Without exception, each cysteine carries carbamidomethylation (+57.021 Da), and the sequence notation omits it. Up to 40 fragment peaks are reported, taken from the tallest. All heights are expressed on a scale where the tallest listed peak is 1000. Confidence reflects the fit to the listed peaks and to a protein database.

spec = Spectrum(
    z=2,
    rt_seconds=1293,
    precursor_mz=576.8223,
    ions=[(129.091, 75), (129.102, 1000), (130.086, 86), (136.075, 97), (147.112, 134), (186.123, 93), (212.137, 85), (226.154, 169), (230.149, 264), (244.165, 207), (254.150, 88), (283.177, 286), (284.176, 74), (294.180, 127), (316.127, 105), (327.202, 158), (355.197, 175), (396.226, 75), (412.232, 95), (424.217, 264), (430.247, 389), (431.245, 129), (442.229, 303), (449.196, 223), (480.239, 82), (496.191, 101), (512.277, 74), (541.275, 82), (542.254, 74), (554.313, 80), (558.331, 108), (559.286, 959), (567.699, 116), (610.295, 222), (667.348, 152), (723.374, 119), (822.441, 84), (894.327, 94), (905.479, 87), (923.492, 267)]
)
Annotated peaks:
m/z 147.11: y1+
m/z 284.18: y2+
m/z 610.30: y6+
m/z 723.37: y7+
m/z 822.44: y8+
m/z 923.49: y9+
m/z 230.15: b2+
m/z 129.10: y1-H2O+
m/z 130.09: y1-NH3+
m/z 905.48: y9-H2O+
m/z 212.14: b2-H2O+
ID: TKTVIGPDGHK
Chance of being right: 0.99
Mods: none
Theoretical neutral mass: 1151.6299 Da
Explained intensity: 33%
Bonds covered: 6 of 10
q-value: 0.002
Protein's organism: Homo sapiens

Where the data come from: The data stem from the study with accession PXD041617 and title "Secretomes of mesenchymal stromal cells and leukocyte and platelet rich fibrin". The biological source of the sample is Homo sapiens. Conditions of this sample: material: L-PRF conditioned medium; extract: conditioned medium, 3 kDa ultrafiltration. Digestion protease: trypsin. Measured on LTQ Orbitrap Elite (HCD).